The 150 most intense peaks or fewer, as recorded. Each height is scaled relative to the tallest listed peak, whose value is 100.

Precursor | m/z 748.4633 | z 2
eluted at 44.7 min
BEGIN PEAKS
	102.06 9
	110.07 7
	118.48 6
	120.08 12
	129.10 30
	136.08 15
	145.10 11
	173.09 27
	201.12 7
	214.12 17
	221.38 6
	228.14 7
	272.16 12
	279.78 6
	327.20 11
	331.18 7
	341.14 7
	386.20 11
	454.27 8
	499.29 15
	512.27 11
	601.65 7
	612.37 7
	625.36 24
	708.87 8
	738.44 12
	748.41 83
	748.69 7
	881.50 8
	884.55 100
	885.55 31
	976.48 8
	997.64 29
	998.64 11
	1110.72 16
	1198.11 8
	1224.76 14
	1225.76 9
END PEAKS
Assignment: TAVNLLPETLAILK
Probability: 90%
Chemical formula: C69H122N16O20
Monoisotopic mass: 1494.9021 Da
Precursor error: +6.6 ppm
Share of listed intensity explained: 63%
Cleavages seen: 5 of 13
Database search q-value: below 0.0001
Protein: 4-hydroxy-tetrahydrodipicolinate synthase (dapA, A0A4P6HPH8)
Residues whose order the peaks leave open: T1-A2, P7-K14
Matched peaks:
102.06 → Imm-E
129.10 → y(1)-H2O
145.10 → a(2)
173.09 → b(2)
214.12 → int. VN
228.14 → int. NL
272.16 → b(3)
327.20 → int. VNL
386.20 → b(4)
499.29 → b(5)
612.37 → b(6)
625.36 → int. PETLAI
884.55 → y(8)
885.55 → y(8) M+1
997.64 → y(9)
998.64 → y(9) M+1
1110.72 → y(10)
1224.76 → y(11)
1225.76 → y(11) M+1

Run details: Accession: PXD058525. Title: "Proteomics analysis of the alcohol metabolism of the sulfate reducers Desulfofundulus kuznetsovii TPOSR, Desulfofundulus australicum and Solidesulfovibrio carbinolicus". Sample conditions: material: cells; genotype: wild type; treatment: electron donor: methanol; dose: 20 mM; medium: sulfate basal medium with cobalt and vitamin B12; time: mid-exponential phase. The sample was digested using trypsin. Tandem mass spectra were obtained on Orbitrap Exploris 480 by means of HCD fragmentation.